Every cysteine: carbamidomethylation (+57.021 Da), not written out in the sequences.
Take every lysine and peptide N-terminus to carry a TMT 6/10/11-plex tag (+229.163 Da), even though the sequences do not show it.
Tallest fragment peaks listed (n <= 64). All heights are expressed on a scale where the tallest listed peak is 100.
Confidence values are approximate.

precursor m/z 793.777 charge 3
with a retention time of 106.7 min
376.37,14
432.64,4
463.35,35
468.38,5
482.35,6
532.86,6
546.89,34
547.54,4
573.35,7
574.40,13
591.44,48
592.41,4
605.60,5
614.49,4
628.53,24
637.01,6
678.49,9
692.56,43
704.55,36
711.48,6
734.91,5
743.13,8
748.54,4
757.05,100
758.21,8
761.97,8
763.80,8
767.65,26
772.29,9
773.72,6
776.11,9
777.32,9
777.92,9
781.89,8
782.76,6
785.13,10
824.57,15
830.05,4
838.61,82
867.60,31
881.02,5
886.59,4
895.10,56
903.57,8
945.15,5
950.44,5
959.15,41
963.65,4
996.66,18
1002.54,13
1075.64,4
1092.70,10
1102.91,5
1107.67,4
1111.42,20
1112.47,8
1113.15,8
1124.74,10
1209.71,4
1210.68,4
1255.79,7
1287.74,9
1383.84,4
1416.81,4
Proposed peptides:
#1 KYNVEYQEYLQSK | confident, 99%
Elemental formula: C101[13C]12H174N21[15N]3O31 | Calculated mass: 2378.3090 Da | Share of listed intensity explained: 71% | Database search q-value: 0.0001 | From protein: AMSH-like protease (STAMBPL1, Q96FJ0) | Species: Homo sapiens | Observed mass: 2378.309 Da
Fragment matches: 376.37 [y1] | 463.35 [y2] | 482.35 [b4++] | 546.89 [b5++] | 573.35 [y3-H2O] | 574.40 [y3-NH3] | 591.44 [y3] | 592.41 [y3 isotope] | 628.53 [b6++] | 692.56 [b7++] | 704.55 [y4] | 757.05 [b8++] | 838.61 [b9++] | 867.60 [y5] | 895.10 [b10++] | 959.15 [b11++] | 963.65 [b4] | 996.66 [y6] | 1002.54 [b12++] | 1075.64 [b5-NH3] | 1092.70 [b5] | 1107.67 [y7-NH3] | 1124.74 [y7] | 1255.79 [b6] | 1287.74 [y8] | 1383.84 [b7] | 1416.81 [y9]

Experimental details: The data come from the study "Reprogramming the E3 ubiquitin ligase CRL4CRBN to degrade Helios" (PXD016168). Organism(s): Homo sapiens. Sample conditions: run type: fraction series; strain: Jurkat; material: cells; health: T-cell acute lymphoblastic leukemia cell line; time: 4 hours; tmt channels: vehicle (DMSO) x3, ALV1 1 µM, ALV2 1 µM; fraction: 21. Proteins were cut into peptides with trypsin. The peptide ions were fragmented by CID; the mass spectrometer was Orbitrap Fusion Lumos. The fragment scans are low resolution (about ±0.5 m/z).